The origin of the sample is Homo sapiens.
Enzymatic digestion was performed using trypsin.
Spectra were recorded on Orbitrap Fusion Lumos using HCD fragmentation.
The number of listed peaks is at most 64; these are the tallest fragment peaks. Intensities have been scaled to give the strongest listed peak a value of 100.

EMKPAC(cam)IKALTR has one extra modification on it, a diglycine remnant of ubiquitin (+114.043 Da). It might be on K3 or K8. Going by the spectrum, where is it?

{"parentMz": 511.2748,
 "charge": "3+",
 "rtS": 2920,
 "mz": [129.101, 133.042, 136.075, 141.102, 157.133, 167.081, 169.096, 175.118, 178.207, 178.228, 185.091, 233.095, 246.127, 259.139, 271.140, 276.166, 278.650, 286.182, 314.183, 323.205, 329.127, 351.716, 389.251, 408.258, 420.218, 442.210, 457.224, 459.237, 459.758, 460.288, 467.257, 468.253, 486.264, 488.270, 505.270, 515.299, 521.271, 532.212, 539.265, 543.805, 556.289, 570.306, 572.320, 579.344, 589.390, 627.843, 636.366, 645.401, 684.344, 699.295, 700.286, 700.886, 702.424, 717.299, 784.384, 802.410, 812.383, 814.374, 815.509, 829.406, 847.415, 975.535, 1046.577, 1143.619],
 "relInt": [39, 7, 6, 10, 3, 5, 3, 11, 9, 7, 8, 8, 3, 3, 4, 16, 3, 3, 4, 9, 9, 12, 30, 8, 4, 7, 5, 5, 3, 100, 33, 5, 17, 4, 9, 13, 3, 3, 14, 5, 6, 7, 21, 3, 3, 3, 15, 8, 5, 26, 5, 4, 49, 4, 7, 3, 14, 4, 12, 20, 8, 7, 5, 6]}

EMKPAC(cam)IK(gg)ALTR, with K8 as the site. y9^2 at 572.320, y5 at 702.424 and y6 at 815.509 can be explained by K8 but not by K3.

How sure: almost certain
Annotation: 460.288 is y4 | 702.424 is y5 | 389.251 is y3 | 699.295 is b6-H2O | 572.320 is y9^2 | 276.166 is y2 | 636.366 is y10^2 | 539.265 is b5-H2O | 812.383 is b7-H2O | 815.509 is y6 | 351.716 is y5^2 | 175.118 is y1 | 141.102 is internal PA-CO | 329.127 is internal PAC(cam) | 505.270 is prec-H2O^3 | 233.095 is a2 | 408.258 is y6^2 | 442.210 is internal PAC(cam)I | 133.042 is immonium C(cam) | 975.535 is y7 | 1143.619 is y9 | 1046.577 is y8 | 684.344 is internal PAC(cam)IK(gg) | 457.224 is internal KPAC(cam) | 700.286 is b6-NH3 | 488.270 is y7^2 | 717.299 is b6 | 314.183 is internal K(gg)A | 627.843 is y10-NH3^2 | 169.096 is internal PA | 259.139 is y2-NH3